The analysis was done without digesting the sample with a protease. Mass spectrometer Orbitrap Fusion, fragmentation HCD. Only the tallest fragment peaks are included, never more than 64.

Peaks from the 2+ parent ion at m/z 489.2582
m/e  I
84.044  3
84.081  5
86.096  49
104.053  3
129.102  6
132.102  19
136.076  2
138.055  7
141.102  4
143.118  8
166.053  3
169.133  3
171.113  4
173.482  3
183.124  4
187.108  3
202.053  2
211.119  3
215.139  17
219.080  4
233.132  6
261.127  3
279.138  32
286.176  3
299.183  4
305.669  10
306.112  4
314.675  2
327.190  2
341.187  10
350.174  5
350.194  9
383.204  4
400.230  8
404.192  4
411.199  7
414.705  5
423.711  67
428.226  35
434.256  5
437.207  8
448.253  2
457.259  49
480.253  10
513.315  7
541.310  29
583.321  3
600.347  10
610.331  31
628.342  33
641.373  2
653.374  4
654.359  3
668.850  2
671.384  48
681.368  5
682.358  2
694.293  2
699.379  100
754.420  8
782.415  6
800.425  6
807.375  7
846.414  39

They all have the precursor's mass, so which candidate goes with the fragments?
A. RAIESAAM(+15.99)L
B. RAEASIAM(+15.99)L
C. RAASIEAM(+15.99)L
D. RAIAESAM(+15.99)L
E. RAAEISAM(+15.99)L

E. In terms of matched b and y ions, the counts are 9 for A, 10 for B, 10 for C, 11 for D and 13 for E.

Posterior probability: 0.99
Labelled peaks:
84.044 E-H2O immonium
86.096 L/I immonium
104.053 M immonium
132.102 y1
211.119 b2-NH3
215.139 y2-CH4SO
219.080 internal AM(+15.99)
261.127 y2-H2O
279.138 y2
286.176 y3-CH4SO
299.183 b3
305.669 b6-H2O++
306.112 internal SAM(+15.99)
314.675 b6++
341.187 b7-H2O++
350.174 y3
350.194 b7++
400.230 a4
411.199 b4-NH3
414.705 b8-H2O++
423.711 b8++
428.226 b4
437.207 y4
457.259 precursor-CH4SO++
480.253 precursor-H2O++
513.315 a5
541.310 b5
600.347 a6
610.331 b6-H2O
628.342 b6
671.384 a7
681.368 b7-H2O
682.358 b7-NH3
699.379 b7
782.415 b8-CH4SO
846.414 b8